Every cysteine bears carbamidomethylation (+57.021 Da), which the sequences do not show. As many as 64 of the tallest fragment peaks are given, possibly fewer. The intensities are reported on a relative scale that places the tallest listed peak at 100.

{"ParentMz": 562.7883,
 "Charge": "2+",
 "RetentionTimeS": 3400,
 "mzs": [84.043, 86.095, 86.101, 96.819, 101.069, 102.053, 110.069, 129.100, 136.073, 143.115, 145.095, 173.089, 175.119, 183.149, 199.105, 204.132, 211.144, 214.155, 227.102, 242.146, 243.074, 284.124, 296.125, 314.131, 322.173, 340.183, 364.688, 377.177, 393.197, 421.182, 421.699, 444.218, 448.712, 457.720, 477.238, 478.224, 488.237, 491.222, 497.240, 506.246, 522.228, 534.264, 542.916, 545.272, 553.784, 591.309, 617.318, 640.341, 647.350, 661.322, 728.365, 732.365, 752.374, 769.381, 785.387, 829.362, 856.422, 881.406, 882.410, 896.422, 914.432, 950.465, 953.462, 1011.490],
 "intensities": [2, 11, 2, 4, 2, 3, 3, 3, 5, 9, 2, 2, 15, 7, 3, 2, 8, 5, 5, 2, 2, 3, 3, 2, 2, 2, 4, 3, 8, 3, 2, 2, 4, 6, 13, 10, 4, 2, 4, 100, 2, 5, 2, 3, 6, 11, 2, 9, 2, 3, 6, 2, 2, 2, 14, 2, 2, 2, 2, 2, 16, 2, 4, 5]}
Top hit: LPEGHLTSDR
Match confidence: very high, 99%
Close rivals: n/a
Modifications: none
Calculated mass: 1123.5622 Da
Error: -0.1 ppm
Explained intensity: 72%
Backbone bonds with an ion: 8 of 9
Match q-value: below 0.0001
Measured neutral mass: 1123.562 Da
Order not shown by the fragments: S8-D9
Fragment assignments: 506.246 is y9^2+ | 914.432 is y8 | 175.119 is y1 | 785.387 is y7 | 591.309 is y5 | 86.095 is immonium L/I | 478.224 is y4 | 211.144 is b2 | 393.197 is y7^2+ | 183.149 is a2 | 553.784 is precursor-H2O^2+ | 728.365 is y6 | 457.720 is y8^2+ | 534.264 is b5 | 227.102 is PE internal | 1011.490 is y9 | 364.688 is y6^2+ | 497.240 is y9-H2O^2+ | 448.712 is y8-H2O^2+ | 102.053 is immonium E | 377.177 is y3 | 284.124 is PEG internal | 110.069 is immonium H | 421.182 is PEGH internal | 340.183 is b3 | 950.465 is b9 | 647.350 is b6 | 896.422 is y8-H2O | 84.043 is immonium E-H2O | 322.173 is b3-H2O

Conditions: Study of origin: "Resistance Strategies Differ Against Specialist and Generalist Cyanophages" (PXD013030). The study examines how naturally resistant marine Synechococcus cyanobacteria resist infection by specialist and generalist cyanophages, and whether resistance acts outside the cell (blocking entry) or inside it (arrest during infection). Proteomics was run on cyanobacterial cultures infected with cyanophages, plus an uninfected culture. The sample: organism: Synechococcus; treatment: uninfected. Proteolytic enzyme: trypsin. Precursors were fragmented using HCD; instrument: Q Exactive.